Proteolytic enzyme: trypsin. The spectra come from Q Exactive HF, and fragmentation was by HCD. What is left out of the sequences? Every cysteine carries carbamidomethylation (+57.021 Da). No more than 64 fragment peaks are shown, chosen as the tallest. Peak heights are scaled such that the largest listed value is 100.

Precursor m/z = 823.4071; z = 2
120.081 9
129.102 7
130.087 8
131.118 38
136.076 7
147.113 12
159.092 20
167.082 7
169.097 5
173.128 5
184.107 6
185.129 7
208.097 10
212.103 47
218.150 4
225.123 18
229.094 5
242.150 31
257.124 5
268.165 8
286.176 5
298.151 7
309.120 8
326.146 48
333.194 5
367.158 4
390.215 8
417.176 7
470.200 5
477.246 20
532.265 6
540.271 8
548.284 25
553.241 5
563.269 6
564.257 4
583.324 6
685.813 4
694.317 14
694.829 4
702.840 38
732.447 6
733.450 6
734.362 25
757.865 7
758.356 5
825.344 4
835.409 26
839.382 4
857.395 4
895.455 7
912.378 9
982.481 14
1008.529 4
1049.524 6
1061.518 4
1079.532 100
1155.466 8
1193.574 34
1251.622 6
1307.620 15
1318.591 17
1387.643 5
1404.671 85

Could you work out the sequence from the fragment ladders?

Precursor at m/z 823.4071 and 2+, hence neutral mass 1644.800 Da.

The y ions, taken from the C-terminus, build up from water plus a proton (19.018):
y1 147.113: +128.095 = K
y2 333.194: +186.081 = W
y3 390.215: +57.021 = G
y4 477.246: +87.031 = S
y5 548.284: +71.038 = A
y6 734.362: +186.078 = W
y7 835.409: +101.047 = T
y8 982.481: +147.072 = F
y9 1079.532: +97.051 = P
y10 1193.574: +114.042 = N
y11 1307.620: +114.046 = N
y12 1404.671: +97.051 = P
The gap from the last y ion to the whole peptide (MH+) is 241.14, which corresponds to a gap that could be L/I + Q

That gives [gap 241.14]PNNPFTWASGWK; these steps do not settle the rest.

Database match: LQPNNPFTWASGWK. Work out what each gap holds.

Gap 241.14 -> LQ (241.143)
Total: 1644.805 Da calculated, 1644.800 Da from the precursor.

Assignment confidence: 99%
Interpreted peaks:
120.081: immonium F
129.102: y1-H2O
130.087: y1-NH3
147.113: y1
159.092: immonium W
184.107: internal-PN-CO
212.103: internal-PN
225.123: b2-NH3
229.094: internal-NN
242.150: b2
326.146: internal-PNN
333.194: y2
390.215: y3
477.246: y4
540.271: y9++
548.284: y5
702.840: y12++
734.362: y6
757.865: y13-H2O++
758.356: y13-NH3++
835.409: y7
982.481: y8
1061.518: y9-H2O
1079.532: y9
1193.574: y10
1307.620: y11
1387.643: y12-NH3
1404.671: y12